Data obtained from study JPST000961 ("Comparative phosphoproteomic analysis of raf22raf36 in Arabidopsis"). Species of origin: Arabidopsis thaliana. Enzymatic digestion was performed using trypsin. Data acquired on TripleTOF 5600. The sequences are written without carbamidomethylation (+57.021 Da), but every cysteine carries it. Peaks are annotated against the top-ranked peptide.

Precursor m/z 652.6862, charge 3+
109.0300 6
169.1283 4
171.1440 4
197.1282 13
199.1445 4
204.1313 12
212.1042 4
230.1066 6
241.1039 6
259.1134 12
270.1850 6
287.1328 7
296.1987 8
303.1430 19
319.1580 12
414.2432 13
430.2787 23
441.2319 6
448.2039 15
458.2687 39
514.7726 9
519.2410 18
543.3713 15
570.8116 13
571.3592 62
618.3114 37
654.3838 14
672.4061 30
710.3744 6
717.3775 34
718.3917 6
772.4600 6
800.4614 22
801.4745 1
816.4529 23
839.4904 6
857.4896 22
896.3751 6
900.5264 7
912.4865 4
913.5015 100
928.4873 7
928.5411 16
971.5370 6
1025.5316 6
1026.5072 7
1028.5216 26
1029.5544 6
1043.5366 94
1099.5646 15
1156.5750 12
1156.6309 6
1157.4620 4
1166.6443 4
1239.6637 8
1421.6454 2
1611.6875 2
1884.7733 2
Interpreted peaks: {"int(PV)": 197.1282, "int(VV)": 199.1445, "y2": 204.1313, "int(TQG)": 287.1328, "int(PVV)": 296.1987, "y3": 319.1580, "a4": 430.2787, "y4": 448.2039, "b4": 458.2687, "y10++": 514.7726, "y5": 519.2410, "b11++": 570.8116, "b5": 571.3592, "y6": 618.3114, "b6-H2O": 654.3838, "b6": 672.4061, "y7": 717.3775, "b7": 800.4614, "y8": 816.4529, "b8": 857.4896, "y9": 913.5015, "b10-H2O": 1025.5316, "b10-NH3": 1026.5072, "y10": 1028.5216, "b10": 1043.5366, "y11": 1099.5646, "y12": 1156.5750, "b12": 1239.6637}
Candidates, best first:
* RTTVITQGADPVVVAEDGK (confidence 99%)
PTMs: none
Molecular formula: C83H142N24O30
Bonds covered: 14 of 18